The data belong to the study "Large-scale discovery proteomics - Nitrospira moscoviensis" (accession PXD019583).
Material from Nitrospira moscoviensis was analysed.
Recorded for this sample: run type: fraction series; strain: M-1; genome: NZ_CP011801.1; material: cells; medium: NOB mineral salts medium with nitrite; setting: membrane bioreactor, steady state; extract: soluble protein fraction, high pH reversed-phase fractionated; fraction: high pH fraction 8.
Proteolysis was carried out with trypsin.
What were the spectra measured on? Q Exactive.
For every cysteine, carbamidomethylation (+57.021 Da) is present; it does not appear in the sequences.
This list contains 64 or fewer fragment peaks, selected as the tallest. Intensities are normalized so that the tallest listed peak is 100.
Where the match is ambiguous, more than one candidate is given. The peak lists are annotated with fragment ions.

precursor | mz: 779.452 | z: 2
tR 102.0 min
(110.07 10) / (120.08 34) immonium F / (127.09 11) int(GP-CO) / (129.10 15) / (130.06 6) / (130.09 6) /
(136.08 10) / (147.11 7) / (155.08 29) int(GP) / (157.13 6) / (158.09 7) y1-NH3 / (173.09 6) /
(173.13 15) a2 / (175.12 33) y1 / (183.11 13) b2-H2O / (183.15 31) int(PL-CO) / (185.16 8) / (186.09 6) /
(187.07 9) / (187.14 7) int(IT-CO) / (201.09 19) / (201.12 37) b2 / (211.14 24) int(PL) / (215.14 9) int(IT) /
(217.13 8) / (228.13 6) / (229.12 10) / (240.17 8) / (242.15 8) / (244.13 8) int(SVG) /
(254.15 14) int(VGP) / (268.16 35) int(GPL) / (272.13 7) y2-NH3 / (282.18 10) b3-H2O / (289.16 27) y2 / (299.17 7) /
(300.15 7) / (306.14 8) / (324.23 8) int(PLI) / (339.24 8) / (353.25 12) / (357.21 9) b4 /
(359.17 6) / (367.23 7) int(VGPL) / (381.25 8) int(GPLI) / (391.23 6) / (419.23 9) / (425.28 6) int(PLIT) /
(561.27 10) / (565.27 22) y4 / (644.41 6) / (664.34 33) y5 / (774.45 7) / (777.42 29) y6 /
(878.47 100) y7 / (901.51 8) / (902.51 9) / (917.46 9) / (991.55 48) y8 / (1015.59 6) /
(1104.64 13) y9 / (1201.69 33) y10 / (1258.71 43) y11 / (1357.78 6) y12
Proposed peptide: ISVGPLITLVFENR 0.99
Chemical formula: C72H120N18O20; Calculated mass: 1556.8926 Da; Cleavages seen: 11 of 13; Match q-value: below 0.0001; Neutral mass: 1556.889 Da; Residues the ladder does not order: I1-S2, F11-E12